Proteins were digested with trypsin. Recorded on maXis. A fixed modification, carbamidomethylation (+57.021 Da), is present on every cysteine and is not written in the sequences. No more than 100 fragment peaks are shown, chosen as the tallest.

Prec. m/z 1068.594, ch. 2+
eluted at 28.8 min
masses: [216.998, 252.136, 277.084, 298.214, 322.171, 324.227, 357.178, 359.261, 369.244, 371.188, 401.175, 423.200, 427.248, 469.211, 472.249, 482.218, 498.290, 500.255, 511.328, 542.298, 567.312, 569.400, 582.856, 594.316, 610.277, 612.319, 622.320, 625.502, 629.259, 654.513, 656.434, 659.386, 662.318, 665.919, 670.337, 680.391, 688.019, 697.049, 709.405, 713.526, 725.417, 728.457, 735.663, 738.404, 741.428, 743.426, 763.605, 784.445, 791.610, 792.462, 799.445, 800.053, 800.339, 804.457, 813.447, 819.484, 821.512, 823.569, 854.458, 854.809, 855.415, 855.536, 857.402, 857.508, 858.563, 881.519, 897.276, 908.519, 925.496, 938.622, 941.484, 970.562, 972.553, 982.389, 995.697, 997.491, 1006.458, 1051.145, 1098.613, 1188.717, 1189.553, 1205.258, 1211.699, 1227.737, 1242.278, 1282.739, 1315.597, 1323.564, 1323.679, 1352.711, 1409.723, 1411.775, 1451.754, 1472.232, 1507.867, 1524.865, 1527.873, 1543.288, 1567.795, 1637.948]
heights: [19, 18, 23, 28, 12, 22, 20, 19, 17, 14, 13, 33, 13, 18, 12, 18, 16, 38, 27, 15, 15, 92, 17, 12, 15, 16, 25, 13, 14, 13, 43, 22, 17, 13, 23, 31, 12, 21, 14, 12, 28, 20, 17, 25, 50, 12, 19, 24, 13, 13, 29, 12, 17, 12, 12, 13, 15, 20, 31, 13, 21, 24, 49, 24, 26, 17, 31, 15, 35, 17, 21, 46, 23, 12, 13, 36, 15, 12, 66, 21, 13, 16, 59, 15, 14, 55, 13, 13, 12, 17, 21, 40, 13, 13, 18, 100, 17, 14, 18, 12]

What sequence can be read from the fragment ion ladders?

Given a precursor m/z of 1068.594 and a charge of 2+, the neutral mass equals 2135.173 Da.

With water plus a proton (19.018) as the starting point, the y ladder from the C-terminus reads:
y(n) 359.261: +340.243 = a stretch of undetermined residues
y(n) 569.400: +210.139 = a mass that would fit L/I + P
y(n) 656.434: +87.034 = S
y(n) 855.536: +199.102 = a mass that would fit A + Q
y(n) 970.562: +115.026 = D
y(n) 1098.613: +128.051 = Q
y(n) 1211.699: +113.086 = L/I
y(n) 1282.739: +71.040 = A
y(n) 1411.775: +129.036 = E
y(n) 1524.865: +113.090 = L/I
y(n) 1637.948: +113.083 = L/I
MH+ minus the last y ion: 498.23 = a stretch of undetermined residues

Reading the b ions from the N-terminus, with a proton (1.007) as the start:
b(n) 357.178: +356.171 = a stretch of undetermined residues
b(n) 725.417: +368.239 = a stretch of undetermined residues
b(n) 854.458: +129.041 = E
b(n) 925.496: +71.038 = A
b(n) 1352.711: +427.215 = a stretch of undetermined residues
b(n) 1409.723: +57.012 = G
b(n) 1567.795: +158.072 = a mass that would fit A + S, or G + T

From b 357.178, y 1637.948 and the neutral mass: 142.06 = tentatively A + A
From b 1352.711, y 855.536 and the neutral mass: 71.06 = A
From b 1409.723, y 656.434 and the neutral mass: 71.03 = A

Together the steps give (356.171 Da)(142.06 Da)LLEALQDAGAS(210.139 Da)(340.243 Da), with each open stretch written as its mass. Each L may be isoleucine.

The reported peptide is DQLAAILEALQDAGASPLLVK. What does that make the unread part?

- DQL: calculated 356.170, observed 356.171
- AA: calculated 142.074, observed 142.06
- PL: calculated 210.137, observed 210.139
- LVK: calculated 340.247, observed 340.243
Calculated mass 2135.184 Da; observed 2135.173 Da.

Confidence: 99%
Labelled peaks:
  1524.865 y15
  569.400 y5
  1098.613 y11
  1211.699 y12
  1282.739 y13
  970.562 y10
  656.434 y6
  1411.775 y14
  925.496 b9
  854.458 b8
  298.214 int(AIL)
  725.417 b7
  855.536 y9
  324.227 int(PLL)
  1409.723 b14
  357.178 b3
  359.261 y3
  482.218 b5-NH3
  1567.795 b16
  881.519 y18-H2O(2+)
  1352.711 b13
  819.484 y16(2+)
  594.316 b6-H2O
  1637.948 y16